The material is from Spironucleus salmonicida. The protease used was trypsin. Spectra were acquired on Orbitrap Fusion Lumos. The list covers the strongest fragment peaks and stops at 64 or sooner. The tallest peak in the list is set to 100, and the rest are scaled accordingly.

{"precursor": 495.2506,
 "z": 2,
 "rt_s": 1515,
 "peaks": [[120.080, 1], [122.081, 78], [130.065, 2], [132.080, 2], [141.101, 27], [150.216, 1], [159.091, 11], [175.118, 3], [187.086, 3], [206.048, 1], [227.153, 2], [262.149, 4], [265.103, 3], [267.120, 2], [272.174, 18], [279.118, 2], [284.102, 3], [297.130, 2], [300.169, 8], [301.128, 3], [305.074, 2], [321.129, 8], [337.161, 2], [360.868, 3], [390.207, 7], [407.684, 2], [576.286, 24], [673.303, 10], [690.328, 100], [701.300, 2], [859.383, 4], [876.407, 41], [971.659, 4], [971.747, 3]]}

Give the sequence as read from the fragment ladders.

Neutral precursor mass: 988.487 Da, from m/z 495.2506 at charge 2+.

The y ions, taken from the C-terminus, build up from water plus a proton (19.018):
y1 175.118: +156.100 = R
y2 262.149: +87.031 = S
y3 390.207: +128.058 = Q
y4 576.286: +186.079 = W
y5 690.328: +114.042 = N
y6 876.407: +186.079 = W
Intact peptide (MH+) less the final y ion: 113.09 = L/I

Peptide matched to the spectrum: IWNWQSR, computed mass 988.488 Da. The masses do not tell L from I, so that choice is not read from the ladders.

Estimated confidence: high
Fragment annotation:
159.091: immonium W
175.118: y1
262.149: y2
272.174: a2
300.169: b2
301.128: internal-WN
390.207: y3
576.286: y4
673.303: y5-NH3
690.328: y5
859.383: y6-NH3
876.407: y6